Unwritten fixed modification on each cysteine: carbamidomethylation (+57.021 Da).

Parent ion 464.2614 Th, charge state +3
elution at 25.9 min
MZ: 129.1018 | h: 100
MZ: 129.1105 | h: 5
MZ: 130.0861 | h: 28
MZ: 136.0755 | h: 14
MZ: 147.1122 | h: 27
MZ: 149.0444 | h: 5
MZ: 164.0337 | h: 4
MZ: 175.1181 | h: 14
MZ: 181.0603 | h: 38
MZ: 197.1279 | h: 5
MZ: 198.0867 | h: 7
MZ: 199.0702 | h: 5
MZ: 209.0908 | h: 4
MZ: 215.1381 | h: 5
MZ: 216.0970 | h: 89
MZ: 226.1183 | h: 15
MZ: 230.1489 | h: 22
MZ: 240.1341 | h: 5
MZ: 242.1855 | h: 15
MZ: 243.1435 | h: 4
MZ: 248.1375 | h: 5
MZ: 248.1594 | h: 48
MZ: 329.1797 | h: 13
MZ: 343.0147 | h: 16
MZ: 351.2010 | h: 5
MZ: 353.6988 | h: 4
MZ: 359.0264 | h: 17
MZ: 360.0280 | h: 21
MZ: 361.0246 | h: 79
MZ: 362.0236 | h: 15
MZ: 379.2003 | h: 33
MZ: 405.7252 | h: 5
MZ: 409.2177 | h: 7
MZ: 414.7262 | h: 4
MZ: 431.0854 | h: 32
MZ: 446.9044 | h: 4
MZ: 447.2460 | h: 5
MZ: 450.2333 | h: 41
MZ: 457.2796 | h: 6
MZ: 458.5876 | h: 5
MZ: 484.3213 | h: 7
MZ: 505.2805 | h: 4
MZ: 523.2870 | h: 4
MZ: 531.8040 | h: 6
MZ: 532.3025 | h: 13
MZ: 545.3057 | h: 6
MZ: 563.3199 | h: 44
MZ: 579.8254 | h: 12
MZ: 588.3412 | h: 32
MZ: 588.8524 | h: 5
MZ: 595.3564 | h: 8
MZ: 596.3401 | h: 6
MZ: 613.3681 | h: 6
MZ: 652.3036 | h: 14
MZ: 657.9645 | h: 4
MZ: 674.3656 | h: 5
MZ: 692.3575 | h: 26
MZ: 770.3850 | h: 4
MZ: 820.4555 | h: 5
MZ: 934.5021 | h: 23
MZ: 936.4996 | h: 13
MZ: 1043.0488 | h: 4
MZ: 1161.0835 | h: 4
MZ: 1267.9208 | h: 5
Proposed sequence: SQLKNKELAMTK
Confidence in the match: secure, 99%
Intensity explained: 59% | Species: Homo sapiens | Precursor neutral mass: 1389.762 Da | Residues the ladder does not order: S1-Q2
Fragment assignments:
147.1122,y1
248.1594,y2
379.2003,y3
450.2333,y4
563.3199,y5
692.3575,y6
820.4555,y7
934.5021,y8
531.8040,y9 2+
588.3412,y10 2+
216.0970,b2
329.1797,b3
457.2796,b4
414.7262,b7 2+
129.1018,y1-H2O
130.0861,y1-NH3
230.1489,y2-H2O
545.3057,y5-H2O
523.2870,y9-NH3 2+
579.8254,y10-NH3 2+
198.0867,b2-H2O
199.0702,b2-NH3
405.7252,b7-H2O 2+
458.5876,p-NH3 3+
242.1855,int LK
243.1435,int KN
484.3213,int LKNK

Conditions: Taxonomy: Homo sapiens. Proteolytic enzyme: trypsin. Note that fragmentation was by HCD.